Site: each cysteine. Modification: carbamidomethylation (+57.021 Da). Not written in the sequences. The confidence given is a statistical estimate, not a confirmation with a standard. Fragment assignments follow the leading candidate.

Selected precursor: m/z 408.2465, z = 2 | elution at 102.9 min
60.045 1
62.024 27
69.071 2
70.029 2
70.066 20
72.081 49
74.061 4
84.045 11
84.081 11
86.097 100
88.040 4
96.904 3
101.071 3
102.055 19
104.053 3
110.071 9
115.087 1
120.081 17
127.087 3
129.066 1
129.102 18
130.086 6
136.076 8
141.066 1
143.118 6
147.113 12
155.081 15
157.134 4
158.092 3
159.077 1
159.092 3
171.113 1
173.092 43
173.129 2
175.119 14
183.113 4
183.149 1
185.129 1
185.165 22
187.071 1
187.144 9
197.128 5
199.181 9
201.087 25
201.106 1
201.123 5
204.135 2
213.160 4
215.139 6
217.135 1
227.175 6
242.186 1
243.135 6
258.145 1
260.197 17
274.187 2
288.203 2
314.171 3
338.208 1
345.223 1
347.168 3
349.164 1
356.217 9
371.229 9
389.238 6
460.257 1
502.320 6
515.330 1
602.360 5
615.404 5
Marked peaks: 147.113 y1 +K; 260.197 y2 +L; 389.238 y3 +E; 502.320 y4 +L; 615.404 y5 +L; 201.087 b2 +AE; 314.171 b3 +L; 129.102 y1-H2O; 130.086 y1-NH3; 242.186 y2-H2O; 371.229 y3-H2O; 173.092 a2; 338.208 internal ELL-H2O; 356.217 internal ELL; 84.045 Imm-E-H2O; 84.081 Imm-K-NH3; 86.097 Imm-L/I; 102.055 Imm-E
Best candidate: AELLELK
Confidence: 0.80
Other contenders: something unlisted - 0.20
Observed mass: 814.478 Da

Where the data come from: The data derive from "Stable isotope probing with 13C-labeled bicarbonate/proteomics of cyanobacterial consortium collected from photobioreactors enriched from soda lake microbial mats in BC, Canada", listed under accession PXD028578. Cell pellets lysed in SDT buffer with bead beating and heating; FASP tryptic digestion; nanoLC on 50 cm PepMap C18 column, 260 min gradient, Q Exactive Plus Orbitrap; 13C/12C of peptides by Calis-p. Experimental condition: organism: cyanobacterial consortium (Candidatus Phormidium alkaliphilum with heterotrophic bacteria); material: cell pellet; treatment: 13C-bicarbonate (2% 13C); setting: stirred photobioreactor, 16:8 h light:dark. The enzyme used for digestion was trypsin. The experiment used HCD for fragmentation.